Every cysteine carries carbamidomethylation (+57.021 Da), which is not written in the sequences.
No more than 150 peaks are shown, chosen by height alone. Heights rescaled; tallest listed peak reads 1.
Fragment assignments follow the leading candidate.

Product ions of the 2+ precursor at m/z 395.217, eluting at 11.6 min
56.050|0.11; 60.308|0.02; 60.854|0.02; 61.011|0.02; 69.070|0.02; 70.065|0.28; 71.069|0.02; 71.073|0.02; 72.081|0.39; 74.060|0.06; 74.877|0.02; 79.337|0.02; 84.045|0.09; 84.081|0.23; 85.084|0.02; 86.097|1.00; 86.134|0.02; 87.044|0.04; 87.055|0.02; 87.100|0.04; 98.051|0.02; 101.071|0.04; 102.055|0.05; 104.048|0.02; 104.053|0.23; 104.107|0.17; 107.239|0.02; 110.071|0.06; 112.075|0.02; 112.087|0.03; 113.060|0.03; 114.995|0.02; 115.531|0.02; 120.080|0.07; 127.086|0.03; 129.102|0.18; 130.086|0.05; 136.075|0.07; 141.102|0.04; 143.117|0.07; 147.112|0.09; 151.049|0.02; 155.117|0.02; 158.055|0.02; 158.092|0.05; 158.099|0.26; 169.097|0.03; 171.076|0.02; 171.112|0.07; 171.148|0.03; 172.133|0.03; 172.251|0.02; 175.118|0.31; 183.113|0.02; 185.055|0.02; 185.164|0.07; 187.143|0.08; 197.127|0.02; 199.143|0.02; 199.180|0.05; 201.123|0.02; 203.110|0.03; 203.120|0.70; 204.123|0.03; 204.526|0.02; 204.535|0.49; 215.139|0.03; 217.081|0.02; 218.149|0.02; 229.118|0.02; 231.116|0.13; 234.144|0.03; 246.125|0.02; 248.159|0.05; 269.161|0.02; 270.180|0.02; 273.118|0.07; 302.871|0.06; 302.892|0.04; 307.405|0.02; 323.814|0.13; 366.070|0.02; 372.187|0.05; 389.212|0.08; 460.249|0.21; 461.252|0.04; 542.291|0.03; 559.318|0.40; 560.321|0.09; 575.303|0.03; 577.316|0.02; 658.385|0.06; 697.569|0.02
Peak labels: 175.12 [y1], 389.21 [y3], 460.25 [y4], 559.32 [y5], 658.39 [y6], 231.12 [b2], 158.09 [y1-NH3], 273.12 [y2-NH3], 372.19 [y3-NH3], 542.29 [y5-NH3], 203.12 [a2], 270.18 [int VVA], 72.08 [immonium V], 104.05 [immonium M], 112.09 [immonium R-NH3], 204.12 [a2 iso1], 461.25 [y4 iso1], 560.32 [y5 iso1]
Putative peptide: MVVAVDR
Probability: 98%
Alternative assignments: none in contention
Theoretical neutral mass: 788.4215 Da
Bond coverage: 5 of 6
Source protein: Myosin light chain kinase 3 (Mylk3, Q3UIZ8)
Location: 120-126
Taxon: Mus musculus
Measured neutral mass: 788.419 Da
Stretches of unproven order: V5-D6

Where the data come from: The sample comes from Mus musculus. Digestion protease: trypsin. Instrument: Q Exactive; fragmentation: HCD.